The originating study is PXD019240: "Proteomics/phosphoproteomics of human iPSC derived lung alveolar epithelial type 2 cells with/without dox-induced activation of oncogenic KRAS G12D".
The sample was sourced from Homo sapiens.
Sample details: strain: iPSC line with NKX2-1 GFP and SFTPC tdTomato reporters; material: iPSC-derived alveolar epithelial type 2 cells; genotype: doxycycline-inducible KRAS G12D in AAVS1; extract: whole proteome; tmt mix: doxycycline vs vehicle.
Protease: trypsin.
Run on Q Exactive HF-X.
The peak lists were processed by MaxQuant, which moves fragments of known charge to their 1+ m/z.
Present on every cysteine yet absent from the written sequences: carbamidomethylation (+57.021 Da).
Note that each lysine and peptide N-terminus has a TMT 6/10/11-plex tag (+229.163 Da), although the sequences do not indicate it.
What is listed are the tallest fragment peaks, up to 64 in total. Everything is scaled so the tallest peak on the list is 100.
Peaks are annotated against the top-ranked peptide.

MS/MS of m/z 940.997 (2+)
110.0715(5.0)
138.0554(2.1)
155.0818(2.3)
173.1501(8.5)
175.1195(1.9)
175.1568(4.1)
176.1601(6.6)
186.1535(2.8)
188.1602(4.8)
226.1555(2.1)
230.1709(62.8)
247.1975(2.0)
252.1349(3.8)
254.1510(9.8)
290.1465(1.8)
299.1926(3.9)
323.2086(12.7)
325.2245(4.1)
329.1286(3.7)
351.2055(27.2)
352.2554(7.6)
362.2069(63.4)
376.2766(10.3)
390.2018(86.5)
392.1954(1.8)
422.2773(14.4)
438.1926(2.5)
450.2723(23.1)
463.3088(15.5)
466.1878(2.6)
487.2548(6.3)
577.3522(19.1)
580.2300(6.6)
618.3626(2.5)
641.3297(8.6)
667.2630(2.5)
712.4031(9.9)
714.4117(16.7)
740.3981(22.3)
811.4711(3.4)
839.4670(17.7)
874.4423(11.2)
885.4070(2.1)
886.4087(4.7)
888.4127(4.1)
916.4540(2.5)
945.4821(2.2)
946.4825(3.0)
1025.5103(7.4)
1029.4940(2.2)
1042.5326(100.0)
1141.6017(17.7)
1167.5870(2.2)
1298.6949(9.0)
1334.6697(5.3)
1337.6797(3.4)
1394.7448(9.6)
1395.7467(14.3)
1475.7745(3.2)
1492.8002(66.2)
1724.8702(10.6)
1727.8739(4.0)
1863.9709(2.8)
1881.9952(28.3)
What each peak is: 376.2766 = y1 +K | 463.3088 = y2 +S | 577.3522 = y3 +N | 714.4117 = y4 +H | 874.4423 = y5 +C | 945.4821 = y6 +A | 1042.5326 = y7 +P | 1141.6017 = y8 +V | 1394.7448 = y11 +PGV | 390.2018 = b1 +C | 487.2548 = b2 +P | 641.3297 = b4 +PG | 740.3981 = b5 +V | 839.4670 = b6 +V | 1167.5870 = b9 +PAC | 1025.5103 = y7-NH3 | 362.2069 = a1 | 712.4031 = a5 | 811.4711 = a6 | 155.0818 = int PG | 252.1349 = int PPG | 254.1510 = int PGV | 329.1286 = int PAC | 351.2055 = int PPGV | 450.2723 = int PPGVV | 466.1878 = int PACH | 580.2300 = int PACHN | 667.2630 = int PACHNS | 110.0715 = Imm-H | 230.1709 = whole tag | 1395.7467 = y11 13C
Likeliest peptide: CPPGVVPACHNSK
Conf.: 99%
Modifications: only the fixed ones
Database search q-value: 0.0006
From protein: Fatty acid synthase (FASN, P49327)
Precursor neutral mass: 1879.979 Da